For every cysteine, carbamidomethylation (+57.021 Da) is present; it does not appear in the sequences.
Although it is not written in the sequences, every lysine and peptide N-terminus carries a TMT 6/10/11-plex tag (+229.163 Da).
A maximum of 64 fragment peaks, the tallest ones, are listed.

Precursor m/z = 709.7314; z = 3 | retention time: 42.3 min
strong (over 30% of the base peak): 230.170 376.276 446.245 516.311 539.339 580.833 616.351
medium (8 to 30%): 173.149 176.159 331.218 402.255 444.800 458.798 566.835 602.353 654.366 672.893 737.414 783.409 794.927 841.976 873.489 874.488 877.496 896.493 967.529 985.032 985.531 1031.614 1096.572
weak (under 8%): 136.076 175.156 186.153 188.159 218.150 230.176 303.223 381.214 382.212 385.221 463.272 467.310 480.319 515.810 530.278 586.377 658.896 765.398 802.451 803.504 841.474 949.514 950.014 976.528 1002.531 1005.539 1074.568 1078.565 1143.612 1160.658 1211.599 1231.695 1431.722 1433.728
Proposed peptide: TDKLDEALEDYK
Estimated confidence: almost certain, 99%
PTMs: only the fixed ones
Theoretical neutral mass: 2126.1716 Da
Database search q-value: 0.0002
Observed mass: 2126.172 Da
Order not fixed by the main ion series: none
Peak assignments: 136.076 immonium Y, 230.170 whole tag, 303.223 a1+, 331.218 b1+, 376.276 y1+, 402.255 b3++, 446.245 b2+, 458.798 b4++, 516.311 b5++, 539.339 y2+, 580.833 b6++, 586.377 int(DKL), 616.351 b7++, 654.366 y3+, 672.893 b8++, 737.414 b9++, 765.398 y4-H2O+, 783.409 y4+, 794.927 b10++, 803.504 b3+, 841.474 y10++, 841.976 y10++ 13C, 896.493 y5+, 949.514 y6-H2O+, 967.529 y6+, 1031.614 b5+, 1078.565 y7-H2O+, 1096.572 y7+, 1160.658 b6+, 1211.599 y8+, 1231.695 b7+

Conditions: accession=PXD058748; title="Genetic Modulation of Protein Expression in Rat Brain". In terms of species, the sample is from Rattus norvegicus. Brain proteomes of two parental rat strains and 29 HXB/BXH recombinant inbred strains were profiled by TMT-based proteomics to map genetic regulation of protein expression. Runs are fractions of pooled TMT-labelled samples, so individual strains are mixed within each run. Experimental condition: material: whole brain. Digestion was done with trypsin. MS/MS on Orbitrap Fusion, fragmentation by HCD.